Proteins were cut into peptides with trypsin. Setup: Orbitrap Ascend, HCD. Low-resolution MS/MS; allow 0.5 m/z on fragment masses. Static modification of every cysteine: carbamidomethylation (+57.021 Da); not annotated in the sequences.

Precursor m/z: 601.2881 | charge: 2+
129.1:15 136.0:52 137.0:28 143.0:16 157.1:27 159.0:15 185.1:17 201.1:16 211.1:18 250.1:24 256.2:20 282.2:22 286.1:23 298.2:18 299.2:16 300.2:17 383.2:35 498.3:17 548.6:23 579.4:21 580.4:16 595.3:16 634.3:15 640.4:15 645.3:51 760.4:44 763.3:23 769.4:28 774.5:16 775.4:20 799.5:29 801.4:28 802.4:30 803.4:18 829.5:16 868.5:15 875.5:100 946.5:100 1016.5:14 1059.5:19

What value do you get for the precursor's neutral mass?
Taking the proton mass 1.00728 off the m/z and then multiplying by 2 gives 1200.562 Da.

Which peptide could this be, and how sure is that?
{"AALADDFDTPR[+10.0083]": 0.99}

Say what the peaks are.
143.0	b(2)
185.1	y(1)
256.2	b(3)
282.2	y(2)
383.2	y(3)
498.3	y(4)
645.3	y(5)
760.4	y(6)
801.4	b(8)-H2O
875.5	y(7)
946.5	y(8)
1059.5	y(9)

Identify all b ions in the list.
b2 and b3.

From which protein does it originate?
Probable cysteine--tRNA ligase, mitochondrial (CARS2, Q9HA77), residues 408 to 418.

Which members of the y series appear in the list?
y1, y2, y3, y4, y5, y6, y7, y8 and y9.

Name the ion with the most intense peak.
m/z 946.5 represents y(8), namely the last 8 residues (ADDFDTPR), charge 1+.